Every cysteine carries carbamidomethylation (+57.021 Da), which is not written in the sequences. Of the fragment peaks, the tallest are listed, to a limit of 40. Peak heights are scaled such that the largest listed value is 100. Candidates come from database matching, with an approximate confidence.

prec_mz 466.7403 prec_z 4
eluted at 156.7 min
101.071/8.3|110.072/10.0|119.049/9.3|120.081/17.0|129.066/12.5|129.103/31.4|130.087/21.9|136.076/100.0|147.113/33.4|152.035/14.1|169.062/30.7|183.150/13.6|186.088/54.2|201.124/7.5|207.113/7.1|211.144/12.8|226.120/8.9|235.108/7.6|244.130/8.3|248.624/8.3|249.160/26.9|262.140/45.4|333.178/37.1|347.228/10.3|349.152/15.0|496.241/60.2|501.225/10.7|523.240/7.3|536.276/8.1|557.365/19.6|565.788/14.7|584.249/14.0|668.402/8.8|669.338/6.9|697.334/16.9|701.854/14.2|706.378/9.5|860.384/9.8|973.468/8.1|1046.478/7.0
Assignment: GQYISPFHDIPIYADK, probability 0.99
Mods: none
Theoretical neutral mass: 1862.9203 Da
Protein's organism: Homo sapiens
Measured neutral mass: 1862.932 Da
Fragment ions:
101.071/8.3 = imm. Q|110.072/10.0 = imm. H|119.049/9.3 = ?|120.081/17.0 = imm. F|129.066/12.5 = ?|129.103/31.4 = y1-H2O|130.087/21.9 = y1-NH3|136.076/100.0 = imm. Y|147.113/33.4 = y1|152.035/14.1 = ?|169.062/30.7 = b2-NH3|183.150/13.6 = int IP-CO|186.088/54.2 = b2|201.124/7.5 = int IS|207.113/7.1 = int YA-CO|211.144/12.8 = int IP|226.120/8.9 = ?|235.108/7.6 = int YA|244.130/8.3 = y2-H2O|248.624/8.3 = y4++|249.160/26.9 = ?|262.140/45.4 = y2|333.178/37.1 = y3|347.228/10.3 = ?|349.152/15.0 = b3|496.241/60.2 = y4|501.225/10.7 = ?|523.240/7.3 = b9++|536.276/8.1 = y9++|557.365/19.6 = ?|565.788/14.7 = ?|584.249/14.0 = ?|668.402/8.8 = ?|669.338/6.9 = ?|697.334/16.9 = ?|701.854/14.2 = y12++|706.378/9.5 = y6|860.384/9.8 = ?|973.468/8.1 = ?|1046.478/7.0 = ?

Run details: The sample was prepared from Homo sapiens. The sample was digested using trypsin. Peptide fragmentation: HCD.